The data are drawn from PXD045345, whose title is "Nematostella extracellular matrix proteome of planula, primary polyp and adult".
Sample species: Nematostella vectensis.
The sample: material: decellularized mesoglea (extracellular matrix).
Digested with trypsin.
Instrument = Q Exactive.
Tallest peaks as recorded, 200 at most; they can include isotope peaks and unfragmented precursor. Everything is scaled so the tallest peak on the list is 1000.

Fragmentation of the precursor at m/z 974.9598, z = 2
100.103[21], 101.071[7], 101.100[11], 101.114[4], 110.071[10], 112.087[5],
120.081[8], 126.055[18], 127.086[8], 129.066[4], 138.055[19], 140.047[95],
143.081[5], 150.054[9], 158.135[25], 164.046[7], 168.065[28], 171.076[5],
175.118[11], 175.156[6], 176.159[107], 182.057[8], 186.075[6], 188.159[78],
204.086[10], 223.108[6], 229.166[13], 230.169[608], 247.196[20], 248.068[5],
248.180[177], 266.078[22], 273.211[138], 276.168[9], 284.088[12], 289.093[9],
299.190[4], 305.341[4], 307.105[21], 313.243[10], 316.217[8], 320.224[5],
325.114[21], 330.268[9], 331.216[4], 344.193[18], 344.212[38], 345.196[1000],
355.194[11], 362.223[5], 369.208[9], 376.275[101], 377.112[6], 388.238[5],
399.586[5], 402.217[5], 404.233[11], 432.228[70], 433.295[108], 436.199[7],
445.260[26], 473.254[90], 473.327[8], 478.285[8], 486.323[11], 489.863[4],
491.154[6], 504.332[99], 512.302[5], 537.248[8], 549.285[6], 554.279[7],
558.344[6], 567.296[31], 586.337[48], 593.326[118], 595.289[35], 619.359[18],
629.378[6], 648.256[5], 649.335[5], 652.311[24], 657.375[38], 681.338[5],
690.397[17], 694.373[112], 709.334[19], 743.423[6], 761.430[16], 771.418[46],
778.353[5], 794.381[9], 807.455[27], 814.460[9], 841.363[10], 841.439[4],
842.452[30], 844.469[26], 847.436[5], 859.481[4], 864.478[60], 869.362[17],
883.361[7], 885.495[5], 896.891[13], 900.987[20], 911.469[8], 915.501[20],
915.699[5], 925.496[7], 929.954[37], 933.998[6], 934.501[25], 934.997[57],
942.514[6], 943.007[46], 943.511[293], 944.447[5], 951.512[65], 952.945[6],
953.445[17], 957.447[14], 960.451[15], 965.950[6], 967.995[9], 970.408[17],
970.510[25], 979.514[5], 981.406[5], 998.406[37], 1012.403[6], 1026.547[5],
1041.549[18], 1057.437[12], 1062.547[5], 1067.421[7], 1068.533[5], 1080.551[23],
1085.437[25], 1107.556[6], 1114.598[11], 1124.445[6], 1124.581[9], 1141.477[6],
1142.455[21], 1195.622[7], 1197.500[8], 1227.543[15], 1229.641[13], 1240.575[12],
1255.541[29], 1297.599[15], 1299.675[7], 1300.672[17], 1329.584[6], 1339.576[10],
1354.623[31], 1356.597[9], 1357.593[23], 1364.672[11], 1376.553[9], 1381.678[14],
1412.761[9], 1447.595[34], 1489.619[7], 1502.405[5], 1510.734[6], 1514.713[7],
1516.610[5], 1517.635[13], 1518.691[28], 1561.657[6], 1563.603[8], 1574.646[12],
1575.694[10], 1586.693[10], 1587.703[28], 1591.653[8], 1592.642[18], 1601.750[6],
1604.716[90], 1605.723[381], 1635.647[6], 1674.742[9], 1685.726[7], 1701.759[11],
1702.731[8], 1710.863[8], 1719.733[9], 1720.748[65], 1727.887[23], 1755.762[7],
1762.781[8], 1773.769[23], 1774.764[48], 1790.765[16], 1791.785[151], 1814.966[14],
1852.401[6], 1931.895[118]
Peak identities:
y(1): 376.275
y(2): 433.295
y(3): 593.326
y(4): 694.373
y(5): 807.455
y(6): 864.478
y(7): 951.512
y(8): 1080.551
y(9): 1240.575
y(10): 1297.599
y(11): 1354.623
y(13): 1604.716
b(1): 345.196
b(2): 432.228
b(3): 595.289
b(4): 652.311
b(5): 709.334
b(6): 869.362
b(7): 998.406
b(8): 1085.437
b(9): 1142.455
b(10): 1255.541
b(11): 1356.597
b(12): 1516.610
y(8)-18: 1062.547
y(13)-17: 1587.703
b(8)-18: 1067.421
b(9)-18: 1124.445
a(2): 404.233
a(3): 567.296
a(5): 681.338
a(6): 841.363
a(7): 970.408
a(8): 1057.437
a(10): 1227.543
precursor-18(2+): 965.950
int. C(+57.02)ES: 377.112
tag ion: 230.169
Putative IDs:
1) (+229.16)-N(+0.98)SYGGC(+57.02)ESGLTC(+57.02)GK(+229.16) - 99%
Calculated monoisotopic mass: 1947.9072 Da
Bonds covered: 13 of 13
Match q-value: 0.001
Taxon: Nematostella vectensis
Residues whose order the peaks leave open: none